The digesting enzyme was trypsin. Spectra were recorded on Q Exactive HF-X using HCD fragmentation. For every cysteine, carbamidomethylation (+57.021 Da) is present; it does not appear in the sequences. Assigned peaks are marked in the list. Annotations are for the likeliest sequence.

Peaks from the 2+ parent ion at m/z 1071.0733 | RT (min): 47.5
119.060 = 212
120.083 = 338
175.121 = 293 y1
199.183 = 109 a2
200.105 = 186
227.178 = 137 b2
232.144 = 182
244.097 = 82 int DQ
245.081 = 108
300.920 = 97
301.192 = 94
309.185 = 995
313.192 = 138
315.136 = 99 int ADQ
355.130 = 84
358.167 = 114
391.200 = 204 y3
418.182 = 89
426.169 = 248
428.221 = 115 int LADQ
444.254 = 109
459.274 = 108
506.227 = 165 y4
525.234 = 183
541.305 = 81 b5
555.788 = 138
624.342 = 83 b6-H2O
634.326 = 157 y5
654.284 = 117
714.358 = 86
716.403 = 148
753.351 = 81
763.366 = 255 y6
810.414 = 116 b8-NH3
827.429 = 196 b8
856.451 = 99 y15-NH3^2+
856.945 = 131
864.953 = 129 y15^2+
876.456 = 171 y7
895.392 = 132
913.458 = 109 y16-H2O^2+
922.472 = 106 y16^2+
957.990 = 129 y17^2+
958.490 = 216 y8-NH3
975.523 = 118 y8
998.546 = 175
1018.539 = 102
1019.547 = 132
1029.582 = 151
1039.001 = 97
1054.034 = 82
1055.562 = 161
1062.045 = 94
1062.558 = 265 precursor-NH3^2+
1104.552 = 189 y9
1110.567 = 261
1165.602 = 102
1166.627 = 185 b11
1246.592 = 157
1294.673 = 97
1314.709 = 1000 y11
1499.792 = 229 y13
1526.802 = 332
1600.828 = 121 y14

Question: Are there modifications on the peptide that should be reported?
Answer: The answer is no.

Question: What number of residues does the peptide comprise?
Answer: The peptide has 19 residues.

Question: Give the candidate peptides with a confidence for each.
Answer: ILADQTGQPIEVIEKDTDR
Confidence in the match: secure